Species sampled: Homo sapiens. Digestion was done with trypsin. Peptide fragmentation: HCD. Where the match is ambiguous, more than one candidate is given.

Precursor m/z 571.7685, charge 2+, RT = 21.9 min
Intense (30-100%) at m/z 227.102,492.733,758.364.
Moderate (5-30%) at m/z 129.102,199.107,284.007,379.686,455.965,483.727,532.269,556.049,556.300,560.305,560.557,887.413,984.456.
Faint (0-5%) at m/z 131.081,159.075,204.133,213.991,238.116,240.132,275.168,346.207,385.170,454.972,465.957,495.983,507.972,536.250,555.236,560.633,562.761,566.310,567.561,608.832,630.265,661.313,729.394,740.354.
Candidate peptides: {"ASPEPEGEAAGK": 0.99}
PTMs: none
Molecular formula: C47H75N13O20
Precursor error: -2.3 ppm
Matched intensity: 78%
Protein match: Interferon regulatory factor 2-binding protein 1 (IRF2BP1, Q8IU81)
Protein positions: 383-394
Precursor neutral mass: 1141.522 Da
Residues whose order the peaks leave open: G7-E8, G11-K12
Peak assignments:
758.364 y8
227.102 internal-PE
492.733 y10++
199.107 internal-PE-CO
379.686 y8++
984.456 y10
887.413 y9
532.269 y6
483.727 y10-H2O++
129.102 y1-H2O
131.081 a2
661.313 y7
740.354 y8-H2O
159.075 b2
562.761 prec-H2O++
346.207 y4
238.116 b3-H2O
536.250 y11++
275.168 y3
555.236 internal-PEGEAA
385.170 b4
204.133 y2